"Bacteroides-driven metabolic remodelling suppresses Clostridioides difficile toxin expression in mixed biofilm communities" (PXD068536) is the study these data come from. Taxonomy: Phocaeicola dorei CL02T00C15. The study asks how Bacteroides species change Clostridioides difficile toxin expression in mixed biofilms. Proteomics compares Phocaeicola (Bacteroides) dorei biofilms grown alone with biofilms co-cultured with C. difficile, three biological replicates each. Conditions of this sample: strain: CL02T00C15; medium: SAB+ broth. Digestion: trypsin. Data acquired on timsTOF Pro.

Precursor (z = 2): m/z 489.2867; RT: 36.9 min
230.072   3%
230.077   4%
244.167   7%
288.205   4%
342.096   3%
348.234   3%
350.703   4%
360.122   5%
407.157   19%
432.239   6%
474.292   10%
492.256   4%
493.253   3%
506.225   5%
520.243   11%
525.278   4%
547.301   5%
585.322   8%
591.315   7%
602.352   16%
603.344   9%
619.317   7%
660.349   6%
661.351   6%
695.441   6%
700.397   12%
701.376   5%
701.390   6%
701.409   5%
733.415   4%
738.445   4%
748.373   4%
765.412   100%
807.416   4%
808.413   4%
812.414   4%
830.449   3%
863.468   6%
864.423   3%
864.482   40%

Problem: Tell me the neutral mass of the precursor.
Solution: It is 976.559 Da, since (m/z − 1.00728) × 2 gives that value.

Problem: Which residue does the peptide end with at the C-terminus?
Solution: Lysine [K].

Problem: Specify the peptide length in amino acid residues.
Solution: The peptide is 8 residues long.

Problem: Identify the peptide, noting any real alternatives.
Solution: IVYQDLVK [99%]

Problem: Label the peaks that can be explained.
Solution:
* 474.292 = y4
* 602.352 = y5
* 765.412 = y6
* 864.482 = y7
* 619.317 = b5
* 585.322 = y5-NH3
* 348.234 = a3
* 591.315 = a5
* 407.157 = int YQD
* 506.225 = int VYQD
* 520.243 = int YQDL